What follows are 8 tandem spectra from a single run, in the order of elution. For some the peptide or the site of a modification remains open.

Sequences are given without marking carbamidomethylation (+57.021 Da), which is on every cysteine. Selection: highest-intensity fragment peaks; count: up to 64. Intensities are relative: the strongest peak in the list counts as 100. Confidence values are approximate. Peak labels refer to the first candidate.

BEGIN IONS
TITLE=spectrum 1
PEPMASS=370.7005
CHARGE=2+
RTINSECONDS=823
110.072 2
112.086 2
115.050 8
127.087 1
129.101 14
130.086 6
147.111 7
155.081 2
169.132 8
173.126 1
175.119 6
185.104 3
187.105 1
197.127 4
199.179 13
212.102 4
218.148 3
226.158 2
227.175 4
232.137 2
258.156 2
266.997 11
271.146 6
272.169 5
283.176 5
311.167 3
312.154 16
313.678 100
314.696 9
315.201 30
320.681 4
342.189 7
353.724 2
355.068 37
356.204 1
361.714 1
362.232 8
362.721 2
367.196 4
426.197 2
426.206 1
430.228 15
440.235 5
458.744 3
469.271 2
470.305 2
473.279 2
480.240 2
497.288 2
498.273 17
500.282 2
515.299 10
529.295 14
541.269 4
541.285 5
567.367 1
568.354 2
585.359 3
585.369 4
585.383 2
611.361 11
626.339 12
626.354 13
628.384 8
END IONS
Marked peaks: 147.111: y1+ | 218.148: y2+ | 315.201: y3+ | 430.228: y4+ | 529.295: y5+ | 626.354: y6+ | 313.678: y6++ | 342.189: y7++ | 115.050: b2+ | 212.102: b3+ | 311.167: b4+ | 426.197: b5+ | 129.101: y1-H2O+ | 130.086: y1-NH3+ | 283.176: a4+ | 127.087: int. GP-CO | 155.081: int. GP | 169.132: int. PV-CO | 197.127: int. PV | 312.154: int. PVD | 480.240: int. PVDPA
Proposed sequence: GGPVDPAK 95%
Theoretical neutral mass: 739.3865 Da

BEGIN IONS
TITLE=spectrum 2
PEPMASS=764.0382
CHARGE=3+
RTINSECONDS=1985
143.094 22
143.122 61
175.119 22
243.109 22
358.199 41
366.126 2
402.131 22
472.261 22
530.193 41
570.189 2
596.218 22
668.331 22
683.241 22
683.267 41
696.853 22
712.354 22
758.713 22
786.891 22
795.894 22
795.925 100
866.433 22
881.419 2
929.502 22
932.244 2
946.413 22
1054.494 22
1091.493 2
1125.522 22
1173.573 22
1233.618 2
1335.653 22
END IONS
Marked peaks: 358.199: y3+ | 866.433: y8+ | 1054.494: y10+ | 1125.522: y11+ | 1335.653: y13+ | 668.331: y13++ | 795.894: y16++ | 786.891: y16-H2O++ | 683.241: b7-NH3+
Proposed sequence: GIGDDNQPASPLAMGSGHINPNK 90%
Theoretical neutral mass: 2289.0808 Da

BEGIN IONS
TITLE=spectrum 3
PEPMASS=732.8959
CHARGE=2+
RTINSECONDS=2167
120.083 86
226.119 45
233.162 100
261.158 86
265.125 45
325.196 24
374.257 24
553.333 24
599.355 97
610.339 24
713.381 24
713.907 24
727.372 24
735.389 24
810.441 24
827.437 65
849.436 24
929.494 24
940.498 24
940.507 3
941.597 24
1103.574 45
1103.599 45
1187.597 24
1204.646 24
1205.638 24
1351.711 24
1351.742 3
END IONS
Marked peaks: 599.355: y5+ | 713.381: y6+ | 827.437: y7+ | 940.507: y8+ | 1103.574: y9+ | 1204.646: y10+ | 1351.711: y11+ | 261.158: b2+ | 810.441: y7-NH3+ | 1187.597: y10-NH3+ | 735.389: b6-NH3+ | 849.436: b7-NH3+ | 233.162: a2+ | 226.119: int. PQ | 120.083: immonium F | 1205.638: y10+ M+1
Proposed sequence: IFTYLNNPQVQK 98%
Theoretical neutral mass: 1463.7773 Da

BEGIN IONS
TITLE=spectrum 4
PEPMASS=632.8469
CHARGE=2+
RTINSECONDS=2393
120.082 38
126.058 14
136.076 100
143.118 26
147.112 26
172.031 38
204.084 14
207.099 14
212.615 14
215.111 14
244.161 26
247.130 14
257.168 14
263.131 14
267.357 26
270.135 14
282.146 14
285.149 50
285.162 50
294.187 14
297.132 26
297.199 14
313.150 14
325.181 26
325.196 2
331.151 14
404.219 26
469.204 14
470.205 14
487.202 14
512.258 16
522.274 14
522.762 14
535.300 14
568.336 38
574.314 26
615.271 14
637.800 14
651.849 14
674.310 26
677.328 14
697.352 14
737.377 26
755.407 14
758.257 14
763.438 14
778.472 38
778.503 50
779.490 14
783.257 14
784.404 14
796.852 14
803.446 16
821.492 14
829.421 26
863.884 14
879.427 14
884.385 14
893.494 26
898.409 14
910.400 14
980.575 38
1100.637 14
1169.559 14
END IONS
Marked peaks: 147.112: y1+ | 244.161: y2+ | 568.336: y6+ | 778.472: y8+ | 893.494: y9+ | 285.162: b3+ | 487.202: b5+ | 697.352: b7+ | 469.204: b5-H2O+ | 257.168: a3+ | 325.181: int. LPGG
Proposed sequence: NGLSDPLPGGLPK 85%; or other 15%
Theoretical neutral mass: 1263.6823 Da

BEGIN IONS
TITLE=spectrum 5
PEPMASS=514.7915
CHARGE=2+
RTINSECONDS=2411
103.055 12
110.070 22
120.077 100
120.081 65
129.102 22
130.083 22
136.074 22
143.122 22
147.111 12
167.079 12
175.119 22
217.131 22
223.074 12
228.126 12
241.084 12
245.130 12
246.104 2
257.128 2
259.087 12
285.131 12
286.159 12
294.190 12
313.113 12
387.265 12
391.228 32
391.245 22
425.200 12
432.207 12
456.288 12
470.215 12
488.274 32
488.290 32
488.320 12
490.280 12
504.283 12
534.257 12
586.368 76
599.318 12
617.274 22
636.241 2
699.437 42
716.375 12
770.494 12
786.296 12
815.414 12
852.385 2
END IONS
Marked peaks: none
Proposed sequence: no peptide assigned

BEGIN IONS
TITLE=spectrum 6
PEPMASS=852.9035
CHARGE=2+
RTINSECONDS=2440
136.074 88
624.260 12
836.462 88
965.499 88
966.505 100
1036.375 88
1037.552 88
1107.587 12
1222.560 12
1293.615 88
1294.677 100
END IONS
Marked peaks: 836.462: y7+ | 965.499: y8+ | 1107.587: y10+ | 1222.560: y11+ | 1293.615: y12+ | 136.074: immonium Y | 966.505: y8+ M+1
Proposed sequence: YTM[Oxidation]ADAAEIVSYAQR 90%
Theoretical neutral mass: 1703.7825 Da

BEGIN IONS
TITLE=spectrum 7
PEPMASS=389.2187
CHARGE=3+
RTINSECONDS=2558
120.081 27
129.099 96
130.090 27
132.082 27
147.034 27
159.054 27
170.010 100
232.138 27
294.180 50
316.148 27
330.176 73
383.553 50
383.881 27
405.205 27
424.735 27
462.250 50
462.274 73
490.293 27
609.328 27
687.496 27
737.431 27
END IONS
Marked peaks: none
Proposed sequence: none found

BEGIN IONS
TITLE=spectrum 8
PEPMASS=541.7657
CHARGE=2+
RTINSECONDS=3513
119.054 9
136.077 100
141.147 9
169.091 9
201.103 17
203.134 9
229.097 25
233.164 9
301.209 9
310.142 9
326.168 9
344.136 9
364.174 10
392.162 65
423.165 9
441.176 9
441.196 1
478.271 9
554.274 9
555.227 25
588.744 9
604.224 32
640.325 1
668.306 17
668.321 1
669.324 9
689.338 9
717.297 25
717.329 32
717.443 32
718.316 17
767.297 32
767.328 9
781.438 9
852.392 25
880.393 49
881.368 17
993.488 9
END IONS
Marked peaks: 203.134: y2+ | 326.168: b3+ | 554.274: b5+ | 717.329: b6+ | 880.393: b7+ | 993.488: b8+ | 689.338: a6+ | 852.392: a7+ | 310.142: int. PDP | 392.162: int. PMY | 441.176: int. PDPM | 555.227: int. PMYY | 668.306: int. PMYYI | 136.077: immonium Y
Proposed sequence: LPDPMYYIA 90%
Theoretical neutral mass: 1081.5154 Da

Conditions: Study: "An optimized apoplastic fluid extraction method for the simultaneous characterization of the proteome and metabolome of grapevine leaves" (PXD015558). The sample analysed here came from Vitis vinifera. Sample details: material: leaf apoplastic fluid; extract: apoplastic proteins, methanol/ammonium acetate precipitated, in-gel trypsin digest. enzyme=trypsin. Spectra from TripleTOF 6600.